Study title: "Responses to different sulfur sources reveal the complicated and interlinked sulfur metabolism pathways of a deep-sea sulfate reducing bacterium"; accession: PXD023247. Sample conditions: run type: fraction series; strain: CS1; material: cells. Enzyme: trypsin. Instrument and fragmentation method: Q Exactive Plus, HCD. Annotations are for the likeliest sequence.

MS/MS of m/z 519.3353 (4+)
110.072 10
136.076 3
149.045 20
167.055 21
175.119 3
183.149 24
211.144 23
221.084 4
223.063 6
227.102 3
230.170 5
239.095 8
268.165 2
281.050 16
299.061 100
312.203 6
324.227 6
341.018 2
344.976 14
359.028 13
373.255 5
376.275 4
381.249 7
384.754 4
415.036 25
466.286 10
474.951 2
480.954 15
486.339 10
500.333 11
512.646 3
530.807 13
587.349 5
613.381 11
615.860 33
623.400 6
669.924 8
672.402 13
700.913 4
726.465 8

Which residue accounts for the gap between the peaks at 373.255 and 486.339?
A gap of 113.084 fits leucine or isoleucine (L/I), residue mass 113.084.

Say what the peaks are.
175.119: y(1) +R | 373.255: y(3) +VV | 486.339: y(4) +L | 623.400: y(5) +H | 312.203: y(5)(2+) | 500.333: b(5)(2+) | 613.381: b(7)(2+) +PE | 669.924: b(8)(2+) +I | 726.465: b(9)(2+) +L | 110.072: Imm-H | 230.170: whole tag

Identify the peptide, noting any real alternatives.
1. (+229.16)-EVAIK(+229.16)PEILHLVVR (prob. 0.99)

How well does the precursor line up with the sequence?
That is an error of +2.0 ppm, since the calculated m/z is 519.3343.

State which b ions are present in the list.
b5, b7, b8 and b9.

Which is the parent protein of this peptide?
Large ribosomal subunit protein uL4 (rplD, A0A6P1ZE37), residues 25 to 38.